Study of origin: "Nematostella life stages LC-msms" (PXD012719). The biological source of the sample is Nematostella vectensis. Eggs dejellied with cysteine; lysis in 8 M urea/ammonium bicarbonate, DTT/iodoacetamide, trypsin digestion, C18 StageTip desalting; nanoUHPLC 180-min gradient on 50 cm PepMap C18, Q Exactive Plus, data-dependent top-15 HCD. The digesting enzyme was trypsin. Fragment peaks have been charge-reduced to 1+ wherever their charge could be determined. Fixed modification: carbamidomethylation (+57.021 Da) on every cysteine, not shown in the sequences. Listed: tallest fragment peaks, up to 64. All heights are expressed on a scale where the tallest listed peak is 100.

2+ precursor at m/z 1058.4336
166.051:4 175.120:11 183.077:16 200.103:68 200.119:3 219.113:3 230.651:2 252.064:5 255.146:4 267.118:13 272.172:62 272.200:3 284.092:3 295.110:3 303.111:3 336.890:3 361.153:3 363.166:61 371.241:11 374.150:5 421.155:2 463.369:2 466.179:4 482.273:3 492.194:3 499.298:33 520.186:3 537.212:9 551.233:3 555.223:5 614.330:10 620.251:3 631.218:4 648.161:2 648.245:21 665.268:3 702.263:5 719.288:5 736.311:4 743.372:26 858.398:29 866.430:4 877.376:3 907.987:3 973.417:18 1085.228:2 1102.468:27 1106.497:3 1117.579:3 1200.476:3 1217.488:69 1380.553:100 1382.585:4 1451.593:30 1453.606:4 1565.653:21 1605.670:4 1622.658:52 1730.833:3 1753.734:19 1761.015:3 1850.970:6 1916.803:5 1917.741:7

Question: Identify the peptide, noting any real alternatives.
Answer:
  AQYMGNAYDEDDEDQVPR, probability 99%

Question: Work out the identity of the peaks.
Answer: 175.12 -> y1; 183.08 -> b2-NH3; 200.10 -> b2; 255.15 -> y2-NH3; 267.12 -> internal-YM-CO; 272.17 -> y2; 295.11 -> internal-YM; 303.11 -> internal-MGN; 363.17 -> b3; 371.24 -> y3; 374.15 -> internal-MGNA; 466.18 -> internal-YMGN; 482.27 -> y4-NH3; 499.30 -> y4; 551.23 -> b5; 614.33 -> y5; 648.25 -> b6-NH3; 665.27 -> b6; 719.29 -> b7-NH3; 736.31 -> b7; 743.37 -> y6; 858.40 -> y7; 973.42 -> y8; 1102.47 -> y9; 1200.48 -> y10-NH3; 1217.49 -> y10; 1380.55 -> y11; 1451.59 -> y12; 1565.65 -> y13; 1622.66 -> y14

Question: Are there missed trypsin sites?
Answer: No.

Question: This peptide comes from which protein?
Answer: DnaJ homolog subfamily A member 1 (NEMVEDRAFT_v1g241689, A7RZ26), residues 378 to 395.